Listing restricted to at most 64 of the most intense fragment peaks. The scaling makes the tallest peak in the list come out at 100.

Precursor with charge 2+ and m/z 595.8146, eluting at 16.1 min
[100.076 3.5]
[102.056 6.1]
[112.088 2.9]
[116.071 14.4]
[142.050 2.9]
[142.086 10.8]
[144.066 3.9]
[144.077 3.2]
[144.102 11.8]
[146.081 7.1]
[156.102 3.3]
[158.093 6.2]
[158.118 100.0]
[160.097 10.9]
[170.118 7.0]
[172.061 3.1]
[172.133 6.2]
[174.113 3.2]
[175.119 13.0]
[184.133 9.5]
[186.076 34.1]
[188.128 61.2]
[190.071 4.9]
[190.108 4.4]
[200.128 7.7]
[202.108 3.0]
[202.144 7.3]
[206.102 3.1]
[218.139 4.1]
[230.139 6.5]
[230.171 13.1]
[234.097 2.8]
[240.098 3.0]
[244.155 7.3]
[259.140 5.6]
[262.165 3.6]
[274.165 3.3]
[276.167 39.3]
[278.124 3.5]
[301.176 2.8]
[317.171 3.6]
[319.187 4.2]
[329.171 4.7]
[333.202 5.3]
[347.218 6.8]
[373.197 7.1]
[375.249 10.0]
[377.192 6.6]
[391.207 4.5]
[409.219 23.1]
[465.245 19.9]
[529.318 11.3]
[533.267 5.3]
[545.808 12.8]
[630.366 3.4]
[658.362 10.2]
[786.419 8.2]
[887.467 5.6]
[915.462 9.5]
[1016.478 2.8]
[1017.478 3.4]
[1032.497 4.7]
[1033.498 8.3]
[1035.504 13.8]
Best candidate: [TMT6plex]-AK[Succinyl]EQETR
ID confidence: very likely, 90%
Modifications: a TMT 6/10/11-plex tag on the N-terminus and succinylation on K2
Formula: C46[13C]4H84N13[15N]O19
Theoretical neutral mass: 1189.6142 Da
Protein: Titin (Ttn, A2ASS6)
Protein positions: 531-537
Organism: Mus musculus
Precursor neutral mass: 1189.615 Da
Stretches of unproven order: A1-K2
Annotated peaks:
[100.076 3.5] ?
[102.056 6.1] E immonium
[112.088 2.9] R-NH3 immonium
[116.071 14.4] ?
[142.050 2.9] ?
[142.086 10.8] ?
[144.066 3.9] ?
[144.077 3.2] ?
[144.102 11.8] ?
[146.081 7.1] ?
[156.102 3.3] ?
[158.093 6.2] y1-NH3
[158.118 100.0] ?
[160.097 10.9] ?
[170.118 7.0] ?
[172.061 3.1] ?
[172.133 6.2] ?
[174.113 3.2] ?
[175.119 13.0] y1
[184.133 9.5] ?
[186.076 34.1] ?
[188.128 61.2] ?
[190.071 4.9] ?
[190.108 4.4] ?
[200.128 7.7] ?
[202.108 3.0] ?
[202.144 7.3] ?
[206.102 3.1] ?
[218.139 4.1] ?
[230.139 6.5] ?
[230.171 13.1] tag ion
[234.097 2.8] ?
[240.098 3.0] ?
[244.155 7.3] ?
[259.140 5.6] y2-NH3
[262.165 3.6] ?
[274.165 3.3] ?
[276.167 39.3] y2
[278.124 3.5] ?
[301.176 2.8] ?
[317.171 3.6] ?
[319.187 4.2] ?
[329.171 4.7] ?
[333.202 5.3] ?
[347.218 6.8] ?
[373.197 7.1] ?
[375.249 10.0] ?
[377.192 6.6] ?
[391.207 4.5] ?
[409.219 23.1] ?
[465.245 19.9] ?
[529.318 11.3] b2
[533.267 5.3] y4
[545.808 12.8] ?
[630.366 3.4] a3
[658.362 10.2] b3
[786.419 8.2] b4
[887.467 5.6] a5
[915.462 9.5] b5
[1016.478 2.8] ?
[1017.478 3.4] ?
[1032.497 4.7] ?
[1033.498 8.3] ?
[1035.504 13.8] ?

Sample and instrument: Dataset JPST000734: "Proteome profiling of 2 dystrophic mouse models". Source species: Mus musculus. Sample details: strain: C57BL/6 background; material: tibialis anterior muscle; health: mixed: healthy and Duchenne muscular dystrophy models; time: 16 weeks of age; multiplexed genotypes: wild type, mdx, mdx52 (3 mice each); fraction: IEF fraction 32. Enzyme used for proteolysis: trypsin. For these measurements the instrument was Q Exactive and fragmentation was done by HCD.